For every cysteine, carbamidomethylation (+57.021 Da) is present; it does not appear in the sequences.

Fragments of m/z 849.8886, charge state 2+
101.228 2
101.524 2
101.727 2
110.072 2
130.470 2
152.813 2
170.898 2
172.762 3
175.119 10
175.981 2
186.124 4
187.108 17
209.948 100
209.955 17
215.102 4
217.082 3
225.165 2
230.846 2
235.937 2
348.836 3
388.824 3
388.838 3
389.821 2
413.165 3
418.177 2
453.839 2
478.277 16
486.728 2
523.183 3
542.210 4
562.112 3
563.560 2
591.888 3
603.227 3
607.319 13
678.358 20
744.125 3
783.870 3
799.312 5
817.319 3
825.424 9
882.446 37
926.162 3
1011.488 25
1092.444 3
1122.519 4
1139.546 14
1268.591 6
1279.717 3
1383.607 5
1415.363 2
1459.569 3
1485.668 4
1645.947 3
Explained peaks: y1 175.119, a2 187.108, b2 215.102, internal TD 217.082, b4-H2O 413.165, y4 478.277, b5-H2O 542.210, y5 607.319, y6 678.358, b7-H2O 799.312, b7 817.319, y7 825.424, y8 882.446, y9 1011.488, b10 1092.444, y10-NH3 1122.519, y10 1139.546, y11 1268.591, y12 1383.607
Likeliest peptide: N[+0.9840]VTDEQEGFAEGFVR
Confidence: 99%
Other possibilities: n/a
Modifications: deamidation on N1; Calculated monoisotopic mass: 1697.7533 Da; Explained intensity: 50%; Backbone bonds with an ion: 11 of 14; Species: Homo sapiens

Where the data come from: The biological material was derived from Homo sapiens. Conditions of this sample: strain: U2OS; material: cells; extract: SUMO-modified peptides enriched; method: Q Exactive HF, fractionated; fraction: fraction 1. Proteins were cut into peptides with trypsin. Fragmented using HCD.